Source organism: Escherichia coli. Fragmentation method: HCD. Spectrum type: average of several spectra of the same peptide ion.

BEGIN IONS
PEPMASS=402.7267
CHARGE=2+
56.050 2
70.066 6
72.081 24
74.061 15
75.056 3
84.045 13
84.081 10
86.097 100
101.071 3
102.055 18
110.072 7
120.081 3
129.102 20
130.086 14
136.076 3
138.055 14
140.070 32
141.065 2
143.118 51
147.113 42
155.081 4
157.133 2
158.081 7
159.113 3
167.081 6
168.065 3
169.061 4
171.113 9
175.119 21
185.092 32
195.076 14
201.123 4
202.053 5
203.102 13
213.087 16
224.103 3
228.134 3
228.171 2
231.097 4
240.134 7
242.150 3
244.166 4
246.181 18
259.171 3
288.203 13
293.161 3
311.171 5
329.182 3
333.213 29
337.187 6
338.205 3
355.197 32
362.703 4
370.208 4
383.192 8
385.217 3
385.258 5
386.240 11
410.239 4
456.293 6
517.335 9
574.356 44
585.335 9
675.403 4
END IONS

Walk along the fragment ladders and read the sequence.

Precursor m/z 402.7267 at 2+ works out to 803.439 Da neutral mass.

Starting from water plus a proton (19.018), the y series reads from the C-terminus:
y1 147.113: +128.095 = K
y2 246.181: +99.068 = V
y3 333.213: +87.032 = S
y5 517.335: +184.122 = a gap that fits A + L/I (order open)
y6 574.356: +57.021 = G
y7 675.403: +101.047 = T
Spacing between the final y ion and MH+: 129.04 = E

Sequence with mass gaps: ETG<gap 184.122>SVK.

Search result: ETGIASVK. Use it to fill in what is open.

The gap of 184.122 is IA, calculated 184.121.
Total: 803.439 Da calculated, 803.439 Da from the precursor.

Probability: 0.99
Explained peaks:
86.10,immonium L/I
143.12,internal GI-CO
574.36,y6
147.11,y1
333.21,y3
72.08,immonium V
129.10,y1-H2O
246.18,y2
102.06,a1
213.09,b2-H2O
74.06,immonium T
130.09,y1-NH3
84.05,immonium E-H2O
203.10,a2
386.24,y4-H2O
84.08,immonium K-NH3
171.11,internal GI
517.34,y5
383.19,b4-H2O
675.40,y7
231.10,b2
242.15,internal GIA
329.18,internal GIAS
259.17,y5^2+
338.21,y7^2+
228.17,y2-H2O